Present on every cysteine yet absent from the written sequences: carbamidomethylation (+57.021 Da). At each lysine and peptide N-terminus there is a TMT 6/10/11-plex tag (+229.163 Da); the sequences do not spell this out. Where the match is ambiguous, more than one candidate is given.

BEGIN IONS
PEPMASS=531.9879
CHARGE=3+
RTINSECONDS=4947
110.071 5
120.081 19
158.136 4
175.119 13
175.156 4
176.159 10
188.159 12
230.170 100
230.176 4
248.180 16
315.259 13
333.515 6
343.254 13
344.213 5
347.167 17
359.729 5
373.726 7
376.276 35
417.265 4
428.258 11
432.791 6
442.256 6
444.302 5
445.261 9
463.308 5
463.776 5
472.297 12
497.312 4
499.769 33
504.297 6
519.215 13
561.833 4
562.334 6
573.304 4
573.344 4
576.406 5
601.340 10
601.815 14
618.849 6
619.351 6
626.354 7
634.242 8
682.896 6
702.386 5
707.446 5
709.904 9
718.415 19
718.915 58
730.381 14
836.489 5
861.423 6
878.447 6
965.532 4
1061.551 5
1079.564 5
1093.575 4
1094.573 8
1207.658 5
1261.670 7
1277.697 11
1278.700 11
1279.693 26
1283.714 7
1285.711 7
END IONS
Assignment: LEEEMKK
Certainty: 65%
Close rivals: IEEEMKK (30%)
Observed mass: 1592.942 Da
Fragment ions under the best match: 230.170: tag ion, 315.259: a1, 343.254: b1, 376.276: y1, 432.791: y3^2, 444.302: a2, 472.297: b2, 497.312: y4^2, 561.833: y5^2, 562.334: y5^2 iso1, 573.344: a3, 601.340: b3, 626.354: y6^2, 702.386: a4, 730.381: b4, 861.423: b5

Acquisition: The sample was sourced from Sus scrofa domesticus. Conditions of this sample: material: lung tissue; tmt mix: control and hydrogen sulfide inhalation lung samples; fraction: fraction 4. Cleavage enzyme: trypsin. Run on Orbitrap Fusion Lumos, fragmented with HCD.